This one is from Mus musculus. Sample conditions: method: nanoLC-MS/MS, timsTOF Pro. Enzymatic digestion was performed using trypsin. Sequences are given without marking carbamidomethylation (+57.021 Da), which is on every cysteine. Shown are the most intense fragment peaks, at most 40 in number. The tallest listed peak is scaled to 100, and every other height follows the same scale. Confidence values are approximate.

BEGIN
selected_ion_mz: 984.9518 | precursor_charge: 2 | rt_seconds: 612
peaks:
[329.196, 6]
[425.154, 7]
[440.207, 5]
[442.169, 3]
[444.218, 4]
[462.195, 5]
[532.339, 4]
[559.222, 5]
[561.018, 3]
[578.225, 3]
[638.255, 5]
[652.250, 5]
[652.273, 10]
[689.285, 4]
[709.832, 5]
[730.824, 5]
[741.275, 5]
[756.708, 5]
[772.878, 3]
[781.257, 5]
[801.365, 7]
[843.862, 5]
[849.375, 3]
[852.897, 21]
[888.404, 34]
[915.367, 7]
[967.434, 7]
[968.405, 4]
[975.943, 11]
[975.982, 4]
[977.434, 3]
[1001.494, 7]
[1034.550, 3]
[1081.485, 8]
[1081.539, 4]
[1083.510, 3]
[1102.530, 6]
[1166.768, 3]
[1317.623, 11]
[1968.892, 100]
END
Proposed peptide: TYCQVSQTLSLEDDPGR
Match confidence: 99%
Next best: none found
PTMs: only the fixed ones | Elemental formula: C81H129N23O32S | Calculated mass: 1967.8895 Da | Precursor error: -0.2 ppm | Intensity explained: 68% | Cleavages seen: 9 of 16 | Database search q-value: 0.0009 | Taxon: Mus musculus | Neutral mass: 1967.889 Da | Residues the ladder does not order: T1-Y2, Q4-V5, S6-Q7, L11-D13, P15-R17
Peak assignments: 329.196 [y3] | 444.218 [y4] | 801.365 [y7] | 888.404 [y8] | 1001.494 [y9] | 1102.530 [y10] | 1317.623 [y12] | 772.878 [y14^2] | 852.897 [y15^2] | 425.154 [b3] | 652.273 [b5] | 968.405 [b8] | 1081.485 [b9] | 975.943 [prec-18^2] | 1968.892 [prec]